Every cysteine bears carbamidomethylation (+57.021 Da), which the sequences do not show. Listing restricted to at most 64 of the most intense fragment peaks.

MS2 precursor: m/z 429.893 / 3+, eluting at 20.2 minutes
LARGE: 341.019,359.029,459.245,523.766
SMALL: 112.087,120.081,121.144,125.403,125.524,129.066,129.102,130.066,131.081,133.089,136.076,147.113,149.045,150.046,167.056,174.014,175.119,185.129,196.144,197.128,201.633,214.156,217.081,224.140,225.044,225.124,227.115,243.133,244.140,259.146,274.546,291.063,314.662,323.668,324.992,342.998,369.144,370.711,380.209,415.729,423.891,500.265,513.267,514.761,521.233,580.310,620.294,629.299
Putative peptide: QLESAIEDARR, 99%
Elemental formula: C52H90N18O20
Monoisotopic mass: 1286.6579 Da
Explained intensity: 40%
Cleavages seen: 9 of 10
Taxon: Homo sapiens
Order not shown by the fragments: A9-R10
Fragment ions:
| m/z | ion |
|---|---|
| 459.25 | y8 2+ |
| 523.77 | y9 2+ |
| 201.63 | y3 2+ |
| 175.12 | y1 |
| 514.76 | y9-H2O 2+ |
| 423.89 | precursor-H2O 3+ |
| 415.73 | y7 2+ |
| 380.21 | y6 2+ |
| 323.67 | y5 2+ |
| 629.30 | y5-NH3 |
| 225.12 | b2-NH3 |
| 580.31 | y10 2+ |
| 500.27 | y4-NH3 |
| 214.16 | a2 |
| 259.15 | y4 2+ |
| 224.14 | b2-H2O |
| 314.66 | y5-H2O 2+ |
| 112.09 | immonium R-NH3 |

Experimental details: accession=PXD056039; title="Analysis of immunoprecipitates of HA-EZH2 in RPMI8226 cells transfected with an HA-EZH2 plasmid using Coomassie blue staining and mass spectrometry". Taxonomy: Homo sapiens. The sample: strain: RPMI8226; material: myeloma cell line immunoprecipitate; genotype: transfected with HA-EZH2 plasmid; treatment: anti-HA immunoprecipitation (bait HA-EZH2); extract: anti-HA immunoprecipitate, SDS-PAGE gel band, trypsin digest. Enzymatic digestion was performed using trypsin. Setup: LTQ Orbitrap, HCD.